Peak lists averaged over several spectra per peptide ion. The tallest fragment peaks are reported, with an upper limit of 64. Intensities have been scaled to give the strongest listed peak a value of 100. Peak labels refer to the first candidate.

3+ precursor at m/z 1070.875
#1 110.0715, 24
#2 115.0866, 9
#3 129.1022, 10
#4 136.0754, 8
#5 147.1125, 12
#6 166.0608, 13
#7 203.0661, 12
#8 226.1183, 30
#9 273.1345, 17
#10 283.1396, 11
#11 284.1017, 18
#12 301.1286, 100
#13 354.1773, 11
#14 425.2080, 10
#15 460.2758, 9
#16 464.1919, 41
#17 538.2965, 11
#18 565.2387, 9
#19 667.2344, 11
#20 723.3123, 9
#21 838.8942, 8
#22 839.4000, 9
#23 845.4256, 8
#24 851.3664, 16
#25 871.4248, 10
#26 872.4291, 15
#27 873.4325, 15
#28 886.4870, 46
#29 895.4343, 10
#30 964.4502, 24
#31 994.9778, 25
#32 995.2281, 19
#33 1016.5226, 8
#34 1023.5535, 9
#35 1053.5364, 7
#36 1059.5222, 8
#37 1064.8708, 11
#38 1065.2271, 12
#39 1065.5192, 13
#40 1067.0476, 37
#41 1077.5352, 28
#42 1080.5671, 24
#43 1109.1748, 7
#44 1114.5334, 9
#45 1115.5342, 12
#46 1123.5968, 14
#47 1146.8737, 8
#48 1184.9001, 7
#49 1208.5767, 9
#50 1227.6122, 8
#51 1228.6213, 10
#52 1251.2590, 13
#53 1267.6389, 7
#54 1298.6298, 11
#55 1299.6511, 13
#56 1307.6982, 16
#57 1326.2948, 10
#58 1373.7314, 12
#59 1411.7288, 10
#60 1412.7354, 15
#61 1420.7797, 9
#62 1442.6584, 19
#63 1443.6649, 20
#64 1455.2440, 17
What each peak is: 147.11 = y1 +K | 460.28 = y4 +ALE | 886.49 = y8 | 1023.55 = y9 +H | 1080.57 = y10 +G | 1016.52 = y27+++ | 301.13 = b2 +YH | 464.19 = b3 +Y | 565.24 = b4 +T | 723.31 = b6 +SA | 851.37 = b7 +Q | 964.45 = b8 +I | 1077.54 = b9 +L | 838.89 = b14++ | 895.43 = b15++ +L | 129.10 = y1-H2O | 1059.52 = b9-H2O | 273.13 = a2 | 1064.87 = prec-H2O+++ | 203.07 = internal-DS | 110.07 = immonium H | 136.08 = immonium Y | 839.40 = b14++ isotope
Candidate peptides:
- YHYTSAQILPHDSYLIN[+0.9840]LGHPVTEALEK	very high
Molecular formula: C147H220N36O45
Calculated monoisotopic mass: 3209.6033 Da
Protein match: Endonuclease 4 (nfo, P0A6C1)
Location: 59-86
Residues the ladder does not order: S5-A6, P10-Y14, I16-L18, P21-E24, A25-E27

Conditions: Material from Escherichia coli was analysed. Fragmentation | HCD.